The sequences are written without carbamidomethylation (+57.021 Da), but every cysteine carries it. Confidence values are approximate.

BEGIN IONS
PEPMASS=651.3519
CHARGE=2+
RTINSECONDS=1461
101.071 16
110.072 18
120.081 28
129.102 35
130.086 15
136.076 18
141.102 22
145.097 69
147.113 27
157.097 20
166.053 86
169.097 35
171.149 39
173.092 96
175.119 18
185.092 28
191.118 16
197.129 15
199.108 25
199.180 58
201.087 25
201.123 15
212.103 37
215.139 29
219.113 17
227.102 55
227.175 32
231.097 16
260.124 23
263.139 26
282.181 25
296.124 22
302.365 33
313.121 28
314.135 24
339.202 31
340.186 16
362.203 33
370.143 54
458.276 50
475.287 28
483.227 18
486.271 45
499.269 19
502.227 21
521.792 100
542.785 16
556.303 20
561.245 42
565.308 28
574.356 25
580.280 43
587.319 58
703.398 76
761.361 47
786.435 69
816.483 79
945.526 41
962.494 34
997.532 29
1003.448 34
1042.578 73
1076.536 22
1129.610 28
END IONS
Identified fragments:
y1 +K: 147.113
y4 +GSA: 362.203
y5 +I: 475.287
y6 +V: 574.356
y7 +E: 703.398
y8 +L: 816.483
y9 +E: 945.526
y10 +P: 1042.578
y10^2+: 521.792
y11 +S: 1129.610
y11^2+: 565.308
b2 +TA: 173.092
b3 +S: 260.124
y1-H2O: 129.102
y1-NH3: 130.086
y2-NH3: 201.123
y11-H2O^2+: 556.303
a2: 145.097
internal-SPE-H2O: 296.124
internal-SPE: 314.135
internal-PEL: 340.186
Putative IDs: {"TASPELEVIGSAK": "weak", "TASPEIEVIGSAK": "weak"}
The I/L forms fit the peaks equally well.
Precursor neutral mass: 1300.689 Da

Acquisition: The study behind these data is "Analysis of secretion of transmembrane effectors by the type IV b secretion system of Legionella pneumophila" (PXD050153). The analysed material came from Legionella pneumophila. Proteins were proteolysed with trypsin. Acquired on Q Exactive with HCD.